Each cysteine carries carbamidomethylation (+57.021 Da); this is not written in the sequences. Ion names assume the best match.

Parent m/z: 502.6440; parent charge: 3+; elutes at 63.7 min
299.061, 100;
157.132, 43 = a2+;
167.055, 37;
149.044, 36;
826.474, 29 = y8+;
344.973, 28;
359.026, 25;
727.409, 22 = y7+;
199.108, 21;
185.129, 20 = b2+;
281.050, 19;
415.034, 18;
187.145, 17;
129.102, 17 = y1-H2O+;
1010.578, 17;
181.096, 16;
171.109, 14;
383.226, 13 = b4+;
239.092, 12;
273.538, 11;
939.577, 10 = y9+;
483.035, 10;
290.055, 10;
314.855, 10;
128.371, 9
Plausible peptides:
1. ALPTIAIVGRPNVGK 0.90
Modifications: none
Monoisotopic mass: 1504.9089 Da
Precursor mass error: +0.8 ppm
Cleavages seen: 5 of 14
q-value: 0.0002
Source protein: GTPase Der (der, P64062)
Species: Streptococcus pneumoniae
Observed mass: 1504.910 Da
Residues the ladder does not order: A1-L2, P3-T4, I5-A6, G9-K15

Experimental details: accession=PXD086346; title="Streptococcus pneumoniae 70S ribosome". The sample was prepared from Streptococcus pneumoniae TIGR4. Recorded for this sample: strain: TIGR4; material: purified 70S ribosome; genotype: wild type; extract: in-gel trypsin digest, three gel slices. Cleaved with trypsin. Analysis was carried out on Q Exactive HF.